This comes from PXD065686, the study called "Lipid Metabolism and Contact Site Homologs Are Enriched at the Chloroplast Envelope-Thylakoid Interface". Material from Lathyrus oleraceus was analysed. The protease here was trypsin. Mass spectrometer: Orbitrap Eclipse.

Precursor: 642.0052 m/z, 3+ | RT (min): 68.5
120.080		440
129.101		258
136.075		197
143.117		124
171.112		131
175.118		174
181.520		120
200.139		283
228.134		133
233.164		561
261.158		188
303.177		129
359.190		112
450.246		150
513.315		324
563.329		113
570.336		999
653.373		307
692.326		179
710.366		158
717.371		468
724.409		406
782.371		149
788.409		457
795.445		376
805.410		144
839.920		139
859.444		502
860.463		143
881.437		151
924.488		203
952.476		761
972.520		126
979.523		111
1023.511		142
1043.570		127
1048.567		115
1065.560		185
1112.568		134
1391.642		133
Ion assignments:
175.12,y1
303.18,y2
513.32,y4
570.34,y5
717.37,y6
359.19,y6++
788.41,y7
859.44,y8
972.52,y9
1043.57,y10
261.16,b2
782.37,b6
881.44,b7
952.48,b8
1065.56,b9
653.37,y6-CH4SO
724.41,y7-CH4SO
795.45,y8-CH4SO
233.16,a2
143.12,VA-CO internal
171.11,VA internal
120.08,F immonium
136.08,Y immonium
Peptide: FIYDKDVAIAAM(+15.99)GPIQR
P(correct): 99%
Modified residues: oxidation on M12 | Molecular formula: C87H138N22O25S | Calculated monoisotopic mass: 1922.9924 Da | Intensity explained: 74% | Bonds covered: 11 of 16 | Residues whose order the peaks leave open: F1-I2, Y3-D6, P14-I15